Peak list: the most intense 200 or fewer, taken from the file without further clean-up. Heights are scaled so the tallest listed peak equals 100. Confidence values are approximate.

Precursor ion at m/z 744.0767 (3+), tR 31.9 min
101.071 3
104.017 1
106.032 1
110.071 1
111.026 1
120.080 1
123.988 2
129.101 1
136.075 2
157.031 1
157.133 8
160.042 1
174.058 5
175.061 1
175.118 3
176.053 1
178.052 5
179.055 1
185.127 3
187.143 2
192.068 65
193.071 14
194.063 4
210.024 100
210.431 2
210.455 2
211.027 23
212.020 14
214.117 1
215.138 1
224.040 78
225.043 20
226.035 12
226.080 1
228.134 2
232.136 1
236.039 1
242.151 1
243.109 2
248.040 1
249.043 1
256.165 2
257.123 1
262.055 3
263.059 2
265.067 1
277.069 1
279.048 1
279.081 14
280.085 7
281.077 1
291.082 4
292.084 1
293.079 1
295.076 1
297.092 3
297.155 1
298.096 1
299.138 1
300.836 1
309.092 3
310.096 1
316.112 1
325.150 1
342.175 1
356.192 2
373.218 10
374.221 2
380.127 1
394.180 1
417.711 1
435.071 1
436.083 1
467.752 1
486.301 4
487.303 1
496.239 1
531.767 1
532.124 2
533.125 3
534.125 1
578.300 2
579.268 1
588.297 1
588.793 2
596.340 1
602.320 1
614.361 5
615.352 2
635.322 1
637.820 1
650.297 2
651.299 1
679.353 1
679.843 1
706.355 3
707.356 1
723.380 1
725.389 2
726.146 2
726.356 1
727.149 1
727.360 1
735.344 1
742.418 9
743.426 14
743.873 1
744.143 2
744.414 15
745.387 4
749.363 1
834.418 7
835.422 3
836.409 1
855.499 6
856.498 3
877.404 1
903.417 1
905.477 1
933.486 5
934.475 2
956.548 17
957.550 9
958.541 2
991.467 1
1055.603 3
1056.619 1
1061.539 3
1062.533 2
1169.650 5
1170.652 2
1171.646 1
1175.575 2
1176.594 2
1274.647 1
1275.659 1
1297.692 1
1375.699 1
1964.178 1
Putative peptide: AIAANHGAQVQNVTLQQLPTR
Reliability: 99%
Mods: none; Elemental formula: C95H160N32O30; Monoisotopic mass: 2229.1978 Da; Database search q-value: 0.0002; Order not shown by the fragments: A1-I2, A4-H6, P19-T20
Annotation:
Q immonium 101.071
H immonium 110.071
a(2) 157.133
y(1) 175.118
b(2) 185.127
b(3) 256.165
internal AAN 257.123
internal VQN 342.175
y(3)-NH3 356.192
y(3) 373.218
y(3) 13C 374.221
internal AANH 394.180
b(9)^2 417.711
y(4) 486.301
y(4) 13C 487.303
b(6) 578.300
b(12)^2 588.297
y(5)-H2O 596.340
y(5) 614.361
b(7) 635.322
b(13)^2 637.820
b(14)-H2O^2 679.353
b(14)-NH3^2 679.843
b(8) 706.355
b(8) 13C 707.356
y(6)-NH3 725.389
y(6) 742.418
b(9) 834.418
b(9) 13C 835.422
y(7) 855.499
y(7) 13C 856.498
b(10) 933.486
y(8) 956.548
y(8) 13C 957.550
y(9) 1055.603
b(11) 1061.539
y(10) 1169.650
y(10) 13C 1170.652
y(10) 13C2 1171.646
b(12) 1175.575
b(13) 1274.647
b(13) 13C 1275.659
b(14) 1375.699

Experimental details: Protease: trypsin. Acquired on Q Exactive HF.